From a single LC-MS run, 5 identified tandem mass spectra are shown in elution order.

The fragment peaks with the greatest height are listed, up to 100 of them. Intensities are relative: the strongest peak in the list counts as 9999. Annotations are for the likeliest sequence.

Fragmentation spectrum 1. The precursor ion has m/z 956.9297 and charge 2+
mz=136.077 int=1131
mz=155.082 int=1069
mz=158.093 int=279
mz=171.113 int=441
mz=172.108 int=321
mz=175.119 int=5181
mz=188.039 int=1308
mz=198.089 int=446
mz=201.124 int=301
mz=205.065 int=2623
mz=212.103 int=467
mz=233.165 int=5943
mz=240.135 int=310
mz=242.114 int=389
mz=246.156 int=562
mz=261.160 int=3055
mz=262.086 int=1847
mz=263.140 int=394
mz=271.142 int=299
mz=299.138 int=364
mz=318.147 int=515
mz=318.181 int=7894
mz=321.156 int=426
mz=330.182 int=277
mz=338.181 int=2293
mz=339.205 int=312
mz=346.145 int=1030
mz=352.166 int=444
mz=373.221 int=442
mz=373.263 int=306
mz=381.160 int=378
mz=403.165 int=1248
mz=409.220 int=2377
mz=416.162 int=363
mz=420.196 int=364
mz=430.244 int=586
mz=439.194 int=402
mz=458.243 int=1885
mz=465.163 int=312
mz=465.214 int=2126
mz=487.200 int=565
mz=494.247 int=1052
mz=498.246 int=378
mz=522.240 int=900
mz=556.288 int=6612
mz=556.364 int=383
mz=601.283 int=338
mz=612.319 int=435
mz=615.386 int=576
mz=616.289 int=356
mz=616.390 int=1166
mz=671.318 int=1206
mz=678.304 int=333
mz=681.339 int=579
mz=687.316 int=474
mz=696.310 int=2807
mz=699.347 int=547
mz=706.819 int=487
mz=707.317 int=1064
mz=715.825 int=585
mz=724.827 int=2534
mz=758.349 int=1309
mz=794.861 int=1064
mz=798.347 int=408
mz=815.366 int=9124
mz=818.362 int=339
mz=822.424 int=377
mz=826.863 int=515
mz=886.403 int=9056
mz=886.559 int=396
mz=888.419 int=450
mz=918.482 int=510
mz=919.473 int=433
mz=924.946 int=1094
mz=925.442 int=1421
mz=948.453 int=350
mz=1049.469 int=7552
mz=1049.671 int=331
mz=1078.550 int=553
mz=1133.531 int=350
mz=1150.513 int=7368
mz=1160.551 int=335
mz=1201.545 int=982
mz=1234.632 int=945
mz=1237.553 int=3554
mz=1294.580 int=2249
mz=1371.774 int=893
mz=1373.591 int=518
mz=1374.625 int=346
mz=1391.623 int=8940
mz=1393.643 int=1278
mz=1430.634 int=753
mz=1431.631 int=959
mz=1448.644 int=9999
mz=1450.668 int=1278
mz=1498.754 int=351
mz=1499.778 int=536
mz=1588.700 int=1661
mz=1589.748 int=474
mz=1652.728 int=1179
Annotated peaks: 136.077: imm. Y, 155.082: int. GP, 158.093: y1-NH3+, 171.113: int. LG, 175.119: y1+, 205.065: int. GM[Oxidation], 212.103: int. GPG, 233.165: a2+, 242.114: int. PGS, 261.160: b2+, 262.086: int. GM[Oxidation]G, 318.147: int. LGM[Oxidation], 318.181: b3+, 321.156: y2-NH3+, 338.181: y2+, 409.220: y3+, 458.243: b5-CH4SO+, 465.214: b4+, 494.247: a5+, 522.240: b5+, 556.288: y4+, 601.283: b6-H2O+, 671.318: y5+, 687.316: y13-H2O++, 696.310: y13++, 699.347: b8-CH4SO+, 715.825: y14-H2O++, 724.827: y14++, 758.349: y6+, 794.861: y16-CH4SO++, 798.347: y15++, 815.366: y7+, 826.863: y16++, 886.403: y8+, 1049.469: y9+, 1150.513: y10+, 1237.553: y11+, 1294.580: y12+, 1373.591: y13-H2O+, 1391.623: y13+, 1430.634: y14-H2O+, 1431.631: y14-NH3+, 1448.644: y14+, 1588.700: y16-CH4SO+, 1652.728: y16+
Interpretation: FLGM[Oxidation]GPGSTYAGSDFAYR (prob. 99%)

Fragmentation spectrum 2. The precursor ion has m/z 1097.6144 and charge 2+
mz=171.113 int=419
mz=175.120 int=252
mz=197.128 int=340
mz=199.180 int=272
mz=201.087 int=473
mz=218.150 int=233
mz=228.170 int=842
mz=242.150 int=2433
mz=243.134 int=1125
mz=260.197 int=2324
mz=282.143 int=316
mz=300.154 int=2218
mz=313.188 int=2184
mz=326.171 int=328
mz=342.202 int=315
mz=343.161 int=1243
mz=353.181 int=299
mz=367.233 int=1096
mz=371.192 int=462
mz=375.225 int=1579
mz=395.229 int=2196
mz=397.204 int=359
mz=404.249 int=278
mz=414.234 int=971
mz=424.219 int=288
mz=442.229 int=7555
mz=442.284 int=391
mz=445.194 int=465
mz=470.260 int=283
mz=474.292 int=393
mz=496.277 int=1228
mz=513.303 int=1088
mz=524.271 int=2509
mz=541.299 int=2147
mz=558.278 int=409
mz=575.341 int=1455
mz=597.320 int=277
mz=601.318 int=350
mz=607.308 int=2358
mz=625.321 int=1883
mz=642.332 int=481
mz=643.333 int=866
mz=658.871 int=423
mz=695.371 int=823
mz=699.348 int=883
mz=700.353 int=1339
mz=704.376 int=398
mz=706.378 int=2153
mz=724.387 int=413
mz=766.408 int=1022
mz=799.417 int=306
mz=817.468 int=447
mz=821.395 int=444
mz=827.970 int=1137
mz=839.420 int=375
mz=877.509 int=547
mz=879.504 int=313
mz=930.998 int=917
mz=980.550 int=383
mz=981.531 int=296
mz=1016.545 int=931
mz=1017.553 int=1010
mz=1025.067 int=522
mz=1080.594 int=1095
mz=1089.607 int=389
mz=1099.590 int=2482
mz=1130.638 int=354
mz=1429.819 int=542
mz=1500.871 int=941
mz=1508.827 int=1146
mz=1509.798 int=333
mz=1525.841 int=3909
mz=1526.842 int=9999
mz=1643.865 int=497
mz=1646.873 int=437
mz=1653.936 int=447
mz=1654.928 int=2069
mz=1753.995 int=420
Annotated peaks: 218.150: y2+, 242.150: b3+, 282.143: int. VAE-H2O, 300.154: int. VAE, 313.188: b4+, 371.192: int. AVAE, 404.249: y4+, 414.234: a5+, 424.219: b5-H2O+, 442.229: b5+, 513.303: a6+, 541.299: b6+, 695.371: y7+, 706.378: y14-NH3++, 766.408: y8+, 879.504: y9+, 930.998: b19-NH3++, 1016.545: y10+, 1017.553: y10+ 13C, 1508.827: y15-NH3+, 1525.841: y15+, 1653.936: y16+
Interpretation: AAVAEVKPEGIIHLAGFSSVAK (prob. 99%)

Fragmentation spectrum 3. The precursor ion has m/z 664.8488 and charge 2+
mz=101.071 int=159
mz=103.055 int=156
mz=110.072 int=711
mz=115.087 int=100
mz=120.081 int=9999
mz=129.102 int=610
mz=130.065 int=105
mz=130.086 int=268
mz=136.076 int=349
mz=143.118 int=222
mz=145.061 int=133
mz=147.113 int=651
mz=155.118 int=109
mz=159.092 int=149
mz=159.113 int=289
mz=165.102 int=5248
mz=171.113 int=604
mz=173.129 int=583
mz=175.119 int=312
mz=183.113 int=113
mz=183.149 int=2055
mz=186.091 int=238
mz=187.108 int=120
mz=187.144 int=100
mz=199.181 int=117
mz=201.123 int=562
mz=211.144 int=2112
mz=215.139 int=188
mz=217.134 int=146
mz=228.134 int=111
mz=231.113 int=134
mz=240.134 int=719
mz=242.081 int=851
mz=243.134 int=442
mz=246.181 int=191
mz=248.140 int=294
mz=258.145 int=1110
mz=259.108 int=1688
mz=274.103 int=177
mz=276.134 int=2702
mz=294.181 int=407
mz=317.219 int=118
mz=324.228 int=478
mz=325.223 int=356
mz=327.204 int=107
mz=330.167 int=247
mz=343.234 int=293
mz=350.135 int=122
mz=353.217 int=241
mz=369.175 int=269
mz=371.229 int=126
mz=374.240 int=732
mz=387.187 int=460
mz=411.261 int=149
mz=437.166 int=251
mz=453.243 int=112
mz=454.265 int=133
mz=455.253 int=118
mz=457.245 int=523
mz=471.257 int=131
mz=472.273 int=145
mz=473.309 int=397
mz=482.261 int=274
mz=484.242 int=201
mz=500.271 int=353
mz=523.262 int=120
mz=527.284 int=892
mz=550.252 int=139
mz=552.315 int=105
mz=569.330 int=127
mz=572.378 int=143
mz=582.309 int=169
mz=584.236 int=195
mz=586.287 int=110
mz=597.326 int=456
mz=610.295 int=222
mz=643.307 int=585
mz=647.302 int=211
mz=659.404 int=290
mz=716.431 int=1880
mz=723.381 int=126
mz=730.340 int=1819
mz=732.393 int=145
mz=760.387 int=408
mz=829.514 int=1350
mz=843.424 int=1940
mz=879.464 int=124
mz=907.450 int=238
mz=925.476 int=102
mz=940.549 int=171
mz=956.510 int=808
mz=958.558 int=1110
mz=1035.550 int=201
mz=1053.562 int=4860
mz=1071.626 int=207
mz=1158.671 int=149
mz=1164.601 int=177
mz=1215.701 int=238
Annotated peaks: 101.071: imm. Q, 120.081: imm. F, 129.102: y1-H2O+, 130.086: y1-NH3+, 136.076: imm. Y, 145.061: int. SG, 147.113: y1+, 173.129: int. IS-CO, 183.113: int. IS-H2O, 183.149: int. PL-CO, 201.123: int. IS, 211.144: int. PL, 248.140: a2+, 259.108: b2-NH3+, 274.103: int. SGE, 276.134: b2+, 294.181: y2+, 324.228: int. PLI, 350.135: int. GEY, 387.187: int. ISGE, 411.261: int. PLIS, 437.166: int. SGEY, 457.245: y3+, 527.284: y9++, 582.309: y10-H2O++, 586.287: y4+, 597.326: int. PLISGE, 643.307: y5+, 730.340: y6+, 843.424: y7+, 956.510: y8+, 1035.550: y9-H2O+, 1053.562: y9+, 1164.601: y10-NH3+
Interpretation: FQPLISGEYFK (prob. 99%)
Further peaks fit a co-eluting peptide: LGSLELGSVVGAVK (2+), giving 171.113: b2+, 246.181: y2+, 258.145: b3+, 317.219: y3+, 371.229: b4+, 374.240: y4+, 473.309: y5+, 500.271: b5+, 572.378: y6+, 659.404: y7+, 716.431: y8+, 829.514: y9+, 958.558: y10+, 1158.671: y12+, 1215.701: y13+

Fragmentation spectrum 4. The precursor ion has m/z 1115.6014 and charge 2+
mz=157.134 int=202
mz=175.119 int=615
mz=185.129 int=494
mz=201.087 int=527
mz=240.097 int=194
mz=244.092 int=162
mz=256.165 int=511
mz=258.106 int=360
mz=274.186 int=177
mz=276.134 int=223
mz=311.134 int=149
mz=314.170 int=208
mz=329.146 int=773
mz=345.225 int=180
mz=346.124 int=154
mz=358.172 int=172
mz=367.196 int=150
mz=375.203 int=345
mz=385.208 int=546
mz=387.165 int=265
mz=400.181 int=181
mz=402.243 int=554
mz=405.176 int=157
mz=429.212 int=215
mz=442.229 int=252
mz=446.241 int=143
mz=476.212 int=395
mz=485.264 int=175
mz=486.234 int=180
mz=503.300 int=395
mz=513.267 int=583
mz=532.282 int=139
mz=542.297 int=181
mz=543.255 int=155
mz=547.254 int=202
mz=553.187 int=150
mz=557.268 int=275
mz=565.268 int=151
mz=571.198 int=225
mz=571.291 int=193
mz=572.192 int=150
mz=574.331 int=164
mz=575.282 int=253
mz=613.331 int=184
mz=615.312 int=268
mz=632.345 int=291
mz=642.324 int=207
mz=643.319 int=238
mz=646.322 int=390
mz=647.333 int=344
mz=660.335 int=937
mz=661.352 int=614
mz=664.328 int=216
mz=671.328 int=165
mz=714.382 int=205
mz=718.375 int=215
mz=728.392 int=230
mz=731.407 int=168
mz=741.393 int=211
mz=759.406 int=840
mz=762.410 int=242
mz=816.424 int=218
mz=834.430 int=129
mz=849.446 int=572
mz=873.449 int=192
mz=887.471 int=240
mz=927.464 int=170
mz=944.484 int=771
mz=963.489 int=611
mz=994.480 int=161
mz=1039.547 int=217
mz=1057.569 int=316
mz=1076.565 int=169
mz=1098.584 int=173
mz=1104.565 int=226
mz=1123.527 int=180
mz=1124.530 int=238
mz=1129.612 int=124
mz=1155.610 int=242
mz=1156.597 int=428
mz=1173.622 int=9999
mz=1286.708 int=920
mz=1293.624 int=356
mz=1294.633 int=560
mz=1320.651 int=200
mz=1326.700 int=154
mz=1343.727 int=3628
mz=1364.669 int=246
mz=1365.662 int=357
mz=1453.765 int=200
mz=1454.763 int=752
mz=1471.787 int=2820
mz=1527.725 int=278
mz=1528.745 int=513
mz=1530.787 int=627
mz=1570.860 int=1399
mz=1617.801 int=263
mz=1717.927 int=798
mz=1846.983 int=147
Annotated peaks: 157.134: a2+, 175.119: y1+, 185.129: b2+, 201.087: int. AE, 256.165: b3+, 274.186: y2+, 276.134: int. QF, 311.134: int. AEQ-H2O, 314.170: int. LAE, 329.146: int. AEQ, 345.225: y3+, 367.196: b4-H2O+, 375.203: int. QFV, 385.208: b4+, 387.165: int. EQF-H2O, 402.243: y4+, 405.176: int. EQF, 442.229: int. LAEQ, 476.212: int. AEQF, 513.267: b5+, 574.331: y6+, 642.324: b6-H2O+, 660.335: b6+, 731.407: a7+, 741.393: b7-H2O+, 759.406: b7+, 762.410: y8+, 849.446: y9+, 887.471: b8+, 927.464: b9-NH3+, 944.484: b9+, 963.489: y10+, 1057.569: b10+, 1076.565: y11+, 1155.610: y12-H2O+, 1156.597: y12-NH3+, 1173.622: y12+, 1286.708: y13+, 1326.700: y14-NH3+, 1343.727: y14+, 1453.765: y15-H2O+, 1454.763: y15-NH3+, 1471.787: y15+, 1570.860: y16+, 1717.927: y17+
Interpretation: ALAEQFVQGLPLNSTSATGAVR (prob. 90%)

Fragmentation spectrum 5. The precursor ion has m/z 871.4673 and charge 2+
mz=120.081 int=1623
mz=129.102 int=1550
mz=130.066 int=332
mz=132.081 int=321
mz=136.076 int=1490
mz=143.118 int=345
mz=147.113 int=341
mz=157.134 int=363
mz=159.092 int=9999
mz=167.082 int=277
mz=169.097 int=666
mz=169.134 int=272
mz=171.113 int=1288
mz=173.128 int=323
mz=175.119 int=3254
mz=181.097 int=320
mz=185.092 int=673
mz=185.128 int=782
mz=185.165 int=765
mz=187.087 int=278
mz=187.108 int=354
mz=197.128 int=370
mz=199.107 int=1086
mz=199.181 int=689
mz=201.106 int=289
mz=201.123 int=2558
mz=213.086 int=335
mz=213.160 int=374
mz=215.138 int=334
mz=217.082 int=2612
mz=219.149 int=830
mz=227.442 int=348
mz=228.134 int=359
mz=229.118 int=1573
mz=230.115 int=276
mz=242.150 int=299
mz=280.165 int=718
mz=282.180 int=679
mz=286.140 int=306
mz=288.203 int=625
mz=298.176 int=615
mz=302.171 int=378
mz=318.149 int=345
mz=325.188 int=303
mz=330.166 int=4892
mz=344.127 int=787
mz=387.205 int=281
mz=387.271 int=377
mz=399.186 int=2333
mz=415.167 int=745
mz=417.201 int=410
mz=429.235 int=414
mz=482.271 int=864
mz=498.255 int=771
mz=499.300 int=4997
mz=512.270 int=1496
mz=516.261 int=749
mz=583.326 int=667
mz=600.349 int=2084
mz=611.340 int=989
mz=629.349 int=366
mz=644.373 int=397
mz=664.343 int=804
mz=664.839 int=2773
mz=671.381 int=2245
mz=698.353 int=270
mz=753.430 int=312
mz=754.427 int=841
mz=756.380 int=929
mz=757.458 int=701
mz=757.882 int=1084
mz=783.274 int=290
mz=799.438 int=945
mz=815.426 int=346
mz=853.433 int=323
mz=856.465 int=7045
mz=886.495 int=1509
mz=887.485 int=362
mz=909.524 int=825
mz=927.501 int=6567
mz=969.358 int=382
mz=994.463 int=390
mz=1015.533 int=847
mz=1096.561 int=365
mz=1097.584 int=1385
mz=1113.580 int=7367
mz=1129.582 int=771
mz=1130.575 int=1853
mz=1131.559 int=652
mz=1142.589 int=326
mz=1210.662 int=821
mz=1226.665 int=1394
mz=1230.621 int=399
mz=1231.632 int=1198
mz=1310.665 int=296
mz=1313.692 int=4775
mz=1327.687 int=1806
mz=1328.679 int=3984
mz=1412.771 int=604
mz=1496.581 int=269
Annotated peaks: 159.092: imm. W, 169.097: int. VS-H2O, 171.113: int. TP-CO, 173.128: int. SL-CO, 175.119: y1+, 181.097: int. TP-H2O, 185.165: int. LV-CO, 187.108: int. VS, 199.107: int. TP, 201.123: int. SL, 213.160: int. LV, 217.082: b2+, 228.134: int. NL, 288.203: y2+, 302.171: a3+, 325.188: int. PNL, 330.166: b3+, 387.205: int. SLW, 429.235: b4+, 482.271: y4-NH3+, 498.255: b5-H2O+, 499.300: y4+, 516.261: b5+, 583.326: y5-NH3+, 600.349: y5+, 611.340: b6-H2O+, 629.349: b6+, 671.381: y6+, 754.427: y14-H2O++, 799.438: y7+, 815.426: b7+, 856.465: y8+, 927.501: y9+, 1096.561: y10-NH3+, 1113.580: y10+, 1142.589: b11+, 1226.665: y11+, 1313.692: y12+, 1412.771: y13+
Interpretation: TDLVSLWAGQATPNLR (prob. 99%)
Further peaks fit a co-eluting peptide: DIWPTNEEIQEVIR (2+), giving 229.118: b2+, 387.271: y3+, 644.373: y5+, 757.458: y6+, 886.495: y7+, 1129.582: y9+, 1327.687: y11+

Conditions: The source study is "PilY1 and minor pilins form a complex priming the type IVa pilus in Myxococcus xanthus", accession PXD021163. Sample: Myxococcus xanthus DK 1622. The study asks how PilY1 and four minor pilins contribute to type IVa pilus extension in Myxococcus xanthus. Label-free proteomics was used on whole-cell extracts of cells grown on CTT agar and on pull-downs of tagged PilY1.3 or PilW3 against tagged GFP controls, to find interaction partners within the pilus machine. The sample: strain: DK1622 derivative. Peptides were produced with trypsin as the protease. Spectra were acquired on Q Exactive.